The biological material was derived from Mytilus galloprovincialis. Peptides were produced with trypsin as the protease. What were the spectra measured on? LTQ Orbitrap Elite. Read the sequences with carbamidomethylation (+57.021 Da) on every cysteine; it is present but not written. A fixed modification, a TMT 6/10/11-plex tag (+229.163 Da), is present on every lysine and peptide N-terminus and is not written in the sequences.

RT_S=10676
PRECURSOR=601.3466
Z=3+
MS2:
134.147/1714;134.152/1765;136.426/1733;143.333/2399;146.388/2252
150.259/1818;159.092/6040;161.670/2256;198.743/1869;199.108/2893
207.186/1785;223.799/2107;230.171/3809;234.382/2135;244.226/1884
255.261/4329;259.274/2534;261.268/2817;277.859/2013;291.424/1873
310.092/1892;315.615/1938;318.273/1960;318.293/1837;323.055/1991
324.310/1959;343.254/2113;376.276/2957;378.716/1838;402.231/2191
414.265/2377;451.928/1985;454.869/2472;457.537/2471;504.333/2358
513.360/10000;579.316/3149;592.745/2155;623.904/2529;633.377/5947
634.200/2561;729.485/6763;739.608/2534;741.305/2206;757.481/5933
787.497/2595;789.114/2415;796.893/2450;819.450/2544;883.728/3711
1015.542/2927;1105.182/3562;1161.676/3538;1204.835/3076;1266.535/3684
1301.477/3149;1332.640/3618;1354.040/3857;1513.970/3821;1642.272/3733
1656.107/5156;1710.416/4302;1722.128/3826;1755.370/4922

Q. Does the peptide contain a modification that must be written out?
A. Nope.

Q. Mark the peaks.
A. y(1) at 376.276, y(2) at 504.333, y(3) at 633.377, y(4) at 819.450, b(1) at 343.254, b(3) at 513.360, b(5) at 757.481, a(5) at 729.485, immonium W at 159.092, whole tag at 230.171

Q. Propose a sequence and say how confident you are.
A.
1. LLGPFPEWEQK [0.99]

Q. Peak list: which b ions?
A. b1, b3 and b5.